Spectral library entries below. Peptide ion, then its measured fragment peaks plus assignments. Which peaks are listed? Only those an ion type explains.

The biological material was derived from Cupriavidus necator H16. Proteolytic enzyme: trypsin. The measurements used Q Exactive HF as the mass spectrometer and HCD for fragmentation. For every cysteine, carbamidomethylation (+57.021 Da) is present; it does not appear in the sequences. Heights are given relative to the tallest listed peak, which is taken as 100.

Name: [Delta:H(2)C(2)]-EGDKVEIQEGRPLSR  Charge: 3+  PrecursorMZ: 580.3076
175.119 → 9 <y1>, 185.092 → 6 <a2>, 213.088 → 5 <b2>, 244.129 → 3 <internal-DK>, 328.114 → 9 <b3>,
343.209 → 28 <y6++>, 438.200 → 5 <b4-H2O>, 456.210 → 5 <b4>, 471.270 → 5 <y12+++>, 471.759 → 5 <y8++>,
472.289 → 10 <y4>, 528.302 → 19 <y9++>, 528.622 → 12 <y14+++>, 555.277 → 7 <b5>, 574.304 → 100 <precursor-H2O+++>,
583.818 → 4 <y10-H2O++>, 592.823 → 56 <y10++>, 642.357 → 64 <y11++>, 666.310 → 4 <b6-H2O>, 668.383 → 4 <y6-NH3>,
684.320 → 5 <b6>, 706.404 → 10 <y12++>, 763.919 → 9 <y13++>, 792.427 → 4 <y14++>
Assignment confidence: 0.90